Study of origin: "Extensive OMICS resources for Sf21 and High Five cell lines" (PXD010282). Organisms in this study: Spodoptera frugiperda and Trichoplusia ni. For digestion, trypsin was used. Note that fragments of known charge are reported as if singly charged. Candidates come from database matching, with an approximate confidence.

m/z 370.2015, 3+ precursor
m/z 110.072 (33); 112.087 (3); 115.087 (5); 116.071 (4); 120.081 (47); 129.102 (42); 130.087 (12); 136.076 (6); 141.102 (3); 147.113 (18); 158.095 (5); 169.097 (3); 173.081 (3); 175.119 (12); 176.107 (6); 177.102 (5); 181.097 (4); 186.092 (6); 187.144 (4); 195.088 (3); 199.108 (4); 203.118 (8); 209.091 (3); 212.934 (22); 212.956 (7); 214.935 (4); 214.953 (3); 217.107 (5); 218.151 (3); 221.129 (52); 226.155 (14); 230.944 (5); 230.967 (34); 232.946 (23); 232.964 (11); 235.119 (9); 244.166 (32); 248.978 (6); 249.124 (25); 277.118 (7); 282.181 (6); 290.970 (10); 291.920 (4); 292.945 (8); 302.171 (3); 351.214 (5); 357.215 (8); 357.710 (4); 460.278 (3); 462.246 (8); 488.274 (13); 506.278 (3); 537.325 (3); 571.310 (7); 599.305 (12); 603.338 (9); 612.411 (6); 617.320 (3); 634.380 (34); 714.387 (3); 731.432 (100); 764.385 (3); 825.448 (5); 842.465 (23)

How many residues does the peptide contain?
It has 9 residues.

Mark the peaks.
731.432 [y6+] | 221.129 [a2+] | 120.081 [immonium F] | 129.102 [y1-H2O+] | 634.380 [y5+] | 110.072 [immonium H] | 244.166 [y2+] | 249.124 [b2+] | 842.465 [y7-H2O+] | 147.113 [y1+] | 226.155 [y2-H2O+] | 488.274 [internal PPRH] | 130.087 [y1-NH3+] | 235.119 [internal HP] | 277.118 [internal FE] | 351.214 [internal PPR] | 357.710 [y6-NH3++] | 112.087 [immonium R-NH3] | 537.325 [y4+]

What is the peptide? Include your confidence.
TFEPPRHPK
Estimated probability: 0.99